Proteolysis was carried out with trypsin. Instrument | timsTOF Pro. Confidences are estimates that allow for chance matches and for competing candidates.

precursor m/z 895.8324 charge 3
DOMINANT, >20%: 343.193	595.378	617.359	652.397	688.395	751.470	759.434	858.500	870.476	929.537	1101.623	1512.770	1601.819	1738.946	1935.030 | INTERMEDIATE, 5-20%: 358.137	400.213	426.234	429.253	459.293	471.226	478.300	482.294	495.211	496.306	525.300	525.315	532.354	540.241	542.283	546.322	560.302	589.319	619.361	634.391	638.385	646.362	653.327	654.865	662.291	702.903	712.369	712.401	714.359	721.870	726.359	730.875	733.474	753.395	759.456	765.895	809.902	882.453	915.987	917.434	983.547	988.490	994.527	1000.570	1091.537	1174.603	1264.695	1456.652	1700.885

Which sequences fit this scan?
#1 ILPTAVGVPMELSLYTAAVAAASVNVK - confident, 99%

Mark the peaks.
* 459.293 = y(4)
* 546.322 = y(5)
* 617.359 = y(6)
* 688.395 = y(7)
* 759.434 = y(8)
* 858.500 = y(9)
* 929.537 = y(10)
* 1000.570 = y(11)
* 1101.623 = y(12)
* 1264.695 = y(13)
* 1935.030 = y(19)
* 496.306 = b(5)
* 595.378 = b(6)
* 652.397 = b(7)
* 751.470 = b(8)
* 343.193 = y(3)-NH3
* 983.547 = y(11)-NH3
* 478.300 = b(5)-H2O
* 634.391 = b(7)-H2O
* 1738.946 = b(17)-H2O
* 426.234 = internal PTAVG
* 471.226 = internal PMEL
* 525.300 = internal PTAVGV

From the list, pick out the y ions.
y4, y5, y6, y7, y8, y9, y10, y11, y12, y13 and y19.

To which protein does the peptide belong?
Vitellogenin-like (LOC113039915, A0A6P6J1F7, Carassius auratus), residues 791 to 817; it is shared, with other genes numbering 21.

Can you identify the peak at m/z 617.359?
What appears at m/z 617.359 is y(6), namely the last 6 residues (ASVNVK), charge 1+.